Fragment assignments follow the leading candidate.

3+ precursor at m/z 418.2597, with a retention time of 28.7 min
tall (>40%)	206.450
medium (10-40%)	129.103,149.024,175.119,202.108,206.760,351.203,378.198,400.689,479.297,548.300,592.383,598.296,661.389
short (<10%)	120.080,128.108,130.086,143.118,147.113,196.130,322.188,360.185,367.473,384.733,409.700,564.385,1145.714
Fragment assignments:
m/z 147.113: y1
m/z 378.198: y4
m/z 548.300: y6
m/z 661.389: y7
m/z 479.297: b5
m/z 592.383: b6
m/z 129.103: y1-H2O
m/z 130.086: y1-NH3
m/z 360.185: y4-H2O
m/z 322.188: y7-H2O(2+)
m/z 564.385: a6
m/z 351.203: PGPV internal
Candidates:
#1 KPGPVIIGIGSSK | probable, 90%
Modifications: none | Cleavages seen: 5 of 12

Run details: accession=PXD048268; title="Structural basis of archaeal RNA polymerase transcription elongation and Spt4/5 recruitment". Sample species: Pyrococcus furiosus. Experimental condition: strain: HisOnly; material: His-tag affinity eluate from cell lysate; genotype: plasmid expressing 6xHis-tag only; treatment: pulldown bait: His-tag only (control); time: 12 hours growth; medium: half-strength SME with yeast extract, peptone, pyruvate; setting: 95 °C, anaerobic. enzyme=trypsin. Spectra from Q Exactive HF.